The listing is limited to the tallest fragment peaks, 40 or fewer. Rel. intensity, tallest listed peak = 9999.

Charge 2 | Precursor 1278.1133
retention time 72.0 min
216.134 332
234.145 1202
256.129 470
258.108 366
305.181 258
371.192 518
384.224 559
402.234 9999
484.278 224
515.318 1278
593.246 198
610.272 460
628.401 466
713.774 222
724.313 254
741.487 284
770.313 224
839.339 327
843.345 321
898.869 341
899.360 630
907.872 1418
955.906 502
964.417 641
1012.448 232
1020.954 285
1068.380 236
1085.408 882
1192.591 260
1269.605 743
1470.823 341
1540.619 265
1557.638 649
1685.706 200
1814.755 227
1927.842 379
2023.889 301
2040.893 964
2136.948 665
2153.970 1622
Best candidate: NGPGFHNDMDGNSTIQELLIPASK
Probability correct: 0.99
Next best: none
Elemental formula: C109H171N31O38S
Theoretical neutral mass: 2554.2122 Da
Intensity explained: 100%
Cleavages seen: 13 of 23
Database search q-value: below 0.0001
Taxon: Mus musculus
Observed mass: 2554.212 Da
Stretches of unproven order: N1-G2, P3-H6, M9-D10, G11-I15, S23-K24
What each peak is: y2-18 (216.134); y2 (234.145); int(PAS) (256.129); int(QE) (258.108); y3 (305.181); int(IQE) (371.192); y4-18 (384.224); y4 (402.234); int(IQEL) (484.278); y5 (515.318); b6-17 (593.246); b6 (610.272); y6 (628.401); b14-18^2+ (713.774); b7 (724.313); y7 (741.487); b15-18^2+ (770.313); b8 (839.339); b16^2+ (843.345); b17-18^2+ (898.869); b17-17^2+ (899.360); b17^2+ (907.872); b18-17^2+ (955.906); b18^2+ (964.417); b19-17^2+ (1012.448); b19^2+ (1020.954); b10-17 (1068.380); b10 (1085.408); y22^2+ (1192.591); precursor-17^2+ (1269.605); y14 (1470.823); b15-17 (1540.619); b15 (1557.638); b16 (1685.706); b17 (1814.755); b18 (1927.842); b19-17 (2023.889); b19 (2040.893); b20-17 (2136.948); b20 (2153.970)

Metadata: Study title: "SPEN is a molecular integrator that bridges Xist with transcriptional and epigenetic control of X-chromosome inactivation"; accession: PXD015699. The biological source of the sample is Mus musculus. The sample: material: nuclear extract; extract: GFP-trap immunoprecipitate. Peptides were generated by digestion with trypsin. Fragmentation was carried out by HCD, with Q Exactive HF-X as the instrument.